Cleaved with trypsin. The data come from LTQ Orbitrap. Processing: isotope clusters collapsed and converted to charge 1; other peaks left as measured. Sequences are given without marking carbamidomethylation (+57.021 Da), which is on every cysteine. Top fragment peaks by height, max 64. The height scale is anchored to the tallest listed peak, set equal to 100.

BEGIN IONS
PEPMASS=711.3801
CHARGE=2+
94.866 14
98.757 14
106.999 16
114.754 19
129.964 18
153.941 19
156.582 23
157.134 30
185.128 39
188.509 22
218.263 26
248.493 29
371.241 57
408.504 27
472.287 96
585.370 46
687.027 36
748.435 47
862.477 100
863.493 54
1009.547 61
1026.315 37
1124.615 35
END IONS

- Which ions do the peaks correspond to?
  y3 = 371.241, y4 = 472.287, y5 = 585.370, y6 = 748.435, y7 = 862.477, y8 = 1009.547, b2 = 185.128, a2 = 157.134

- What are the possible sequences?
  - IANNFNYITPVR - very strong

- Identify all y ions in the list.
  y3, y4, y5, y6, y7 and y8.

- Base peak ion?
  At m/z 862.477 the ion is y7, which denotes the last 7 residues (NYITPVR), charge 1+.

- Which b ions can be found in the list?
  b2.

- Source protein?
  HEAT repeat domain-containing protein (TDE_2349, Q73K73), residues 206 to 217.